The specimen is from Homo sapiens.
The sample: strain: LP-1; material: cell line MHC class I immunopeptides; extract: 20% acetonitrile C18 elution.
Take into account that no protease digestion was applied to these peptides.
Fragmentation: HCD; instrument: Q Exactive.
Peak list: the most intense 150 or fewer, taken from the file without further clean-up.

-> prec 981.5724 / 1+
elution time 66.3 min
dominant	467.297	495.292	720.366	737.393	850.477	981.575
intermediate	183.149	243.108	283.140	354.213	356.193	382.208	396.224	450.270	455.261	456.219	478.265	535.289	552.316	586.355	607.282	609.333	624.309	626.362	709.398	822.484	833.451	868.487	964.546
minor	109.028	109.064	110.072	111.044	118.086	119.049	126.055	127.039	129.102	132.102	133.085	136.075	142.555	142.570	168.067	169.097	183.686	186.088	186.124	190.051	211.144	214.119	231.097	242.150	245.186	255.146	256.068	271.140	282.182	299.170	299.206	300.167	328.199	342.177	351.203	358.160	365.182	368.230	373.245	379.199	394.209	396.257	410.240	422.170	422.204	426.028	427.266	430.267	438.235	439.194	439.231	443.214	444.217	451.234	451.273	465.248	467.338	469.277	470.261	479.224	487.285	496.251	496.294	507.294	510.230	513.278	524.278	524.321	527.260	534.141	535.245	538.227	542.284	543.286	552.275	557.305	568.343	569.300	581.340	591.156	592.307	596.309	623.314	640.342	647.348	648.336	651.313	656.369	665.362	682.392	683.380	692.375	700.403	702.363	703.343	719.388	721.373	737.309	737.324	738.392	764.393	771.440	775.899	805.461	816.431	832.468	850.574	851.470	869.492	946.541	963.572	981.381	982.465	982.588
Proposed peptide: LPANVGGQIL
Reliability: 0.99
PTMs: none | Chemical formula: C44H76N12O13 | Error: -0.4 ppm | Backbone bonds with an ion: 9 of 9 | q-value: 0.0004 | From protein: BRD4-interacting chromatin-remodeling complex-associated protein (BICRA, Q9NZM4) | Organism: Homo sapiens | Order taken from the database: none
Assigned peaks: y1 at 132.102 | y2 at 245.186 | y3 at 373.245 | y4 at 430.267 | y5 at 487.285 | y6 at 586.355 | y7 at 700.403 | y8 at 771.440 | y9 at 868.487 | b2 at 211.144 | b3 at 282.182 | b4 at 396.224 | b5 at 495.292 | b6 at 552.316 | b7 at 609.333 | b8 at 737.393 | b9 at 850.477 | y5-NH3 at 470.261 | b5-NH3 at 478.265 | b6-NH3 at 535.289 | b7-NH3 at 592.307 | b8-H2O at 719.388 | b8-NH3 at 720.366 | b9-H2O at 832.468 | b9-NH3 at 833.451 | a2 at 183.149 | a4 at 368.230 | a5 at 467.297 | a6 at 524.321 | a7 at 581.340 | a8 at 709.398 | a9 at 822.484 | precursor-NH3 at 964.546 | precursor at 981.575 | PA internal at 169.097 | AN internal at 186.088 | NV-CO internal at 186.124 | NV internal at 214.119 | QI internal at 242.150 | GGQ internal at 243.108 | NVG internal at 271.140 | PAN internal at 283.140 | GQI internal at 299.170 | ANVG internal at 342.177 | GGQI internal at 356.193 | PANV internal at 382.208 | PANVG internal at 439.231 | PANVGG internal at 496.251 | b5 iso1 at 496.294 | b8-NH3 iso1 at 721.373 | b8 iso1 at 738.392 | y9 iso1 at 869.492